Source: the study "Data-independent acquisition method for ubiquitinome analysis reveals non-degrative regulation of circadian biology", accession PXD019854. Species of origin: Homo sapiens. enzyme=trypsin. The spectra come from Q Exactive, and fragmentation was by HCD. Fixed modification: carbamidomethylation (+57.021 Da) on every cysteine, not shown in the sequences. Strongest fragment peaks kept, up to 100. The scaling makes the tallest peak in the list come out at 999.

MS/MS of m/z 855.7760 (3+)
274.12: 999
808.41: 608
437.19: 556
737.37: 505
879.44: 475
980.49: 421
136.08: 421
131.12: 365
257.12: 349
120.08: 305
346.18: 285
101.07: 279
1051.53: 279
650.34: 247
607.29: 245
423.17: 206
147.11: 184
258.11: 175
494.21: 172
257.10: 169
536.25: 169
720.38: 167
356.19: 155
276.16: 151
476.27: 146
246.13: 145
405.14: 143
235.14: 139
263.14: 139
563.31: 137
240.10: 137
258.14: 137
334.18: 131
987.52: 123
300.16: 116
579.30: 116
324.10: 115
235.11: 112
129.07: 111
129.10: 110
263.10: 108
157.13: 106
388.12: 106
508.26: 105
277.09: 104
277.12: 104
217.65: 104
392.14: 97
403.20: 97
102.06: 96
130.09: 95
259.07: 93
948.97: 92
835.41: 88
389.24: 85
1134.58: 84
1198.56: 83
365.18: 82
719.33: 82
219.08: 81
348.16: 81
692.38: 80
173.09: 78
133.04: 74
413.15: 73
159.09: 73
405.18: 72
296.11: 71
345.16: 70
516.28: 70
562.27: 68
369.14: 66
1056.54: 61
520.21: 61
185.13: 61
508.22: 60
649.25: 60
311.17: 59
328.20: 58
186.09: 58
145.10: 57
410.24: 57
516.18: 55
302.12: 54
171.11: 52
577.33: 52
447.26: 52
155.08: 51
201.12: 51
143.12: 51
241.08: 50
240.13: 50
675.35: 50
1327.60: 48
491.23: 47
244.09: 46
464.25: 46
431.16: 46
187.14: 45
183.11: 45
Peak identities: 147.11 (y1 +K), 365.18 (y2 +W(+31.99)), 464.25 (y3 +V), 577.33 (y4 +L), 987.52 (y8), 948.97 (y18 2+), 129.07 (b2 +AG), 257.12 (b3 +Q), 356.19 (b4 +V), 1051.53 (b22 2+), 129.10 (y1-H2O), 130.09 (y1-NH3), 348.16 (y2-NH3), 1056.54 (y9-H2O), 240.10 (b3-NH3), 101.07 (a2), 328.20 (a4), 159.09 (W immonium)
First choice: AGQVVTIWAAGAGATHSPPTDLVW(+31.99)K (doubtful, 35%); alternatively something unlisted (leaning, 65%)
Precursor neutral mass: 2564.306 Da